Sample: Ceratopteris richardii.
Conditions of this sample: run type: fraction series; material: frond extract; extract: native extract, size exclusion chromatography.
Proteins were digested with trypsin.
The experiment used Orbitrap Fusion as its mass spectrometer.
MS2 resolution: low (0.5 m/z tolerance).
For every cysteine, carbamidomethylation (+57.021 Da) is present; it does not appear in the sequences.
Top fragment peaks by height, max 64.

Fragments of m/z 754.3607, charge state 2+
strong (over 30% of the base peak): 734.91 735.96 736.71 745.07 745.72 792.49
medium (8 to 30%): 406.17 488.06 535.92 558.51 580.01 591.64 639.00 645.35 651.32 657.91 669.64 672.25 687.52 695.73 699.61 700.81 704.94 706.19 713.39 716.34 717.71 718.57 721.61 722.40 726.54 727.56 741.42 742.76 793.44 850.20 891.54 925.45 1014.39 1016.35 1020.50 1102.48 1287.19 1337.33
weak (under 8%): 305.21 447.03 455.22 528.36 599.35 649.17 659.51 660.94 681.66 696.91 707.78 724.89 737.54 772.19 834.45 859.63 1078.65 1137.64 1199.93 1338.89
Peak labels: 305.21 y3 +TGK, 406.17 y4 +T, 792.49 y8, 891.54 y9 +V, 1020.50 y10 +E, 669.64 y13(2+) +SDD, 704.94 y14(2+) +A, 488.06 b5, 716.34 b7 +EV, 1102.48 b11, 599.35 b6-H2O, 745.72 parent-H2O(2+), 793.44 y8 isotope
First choice: VASDDEVGSEITTGK
Probability: 99%
Modifications: none; Precursor error: +1.3 ppm; Intensity explained: 25%; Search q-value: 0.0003; Measured neutral mass: 1506.707 Da; Order not shown by the fragments: S3-D5, G8-I11, T13-K15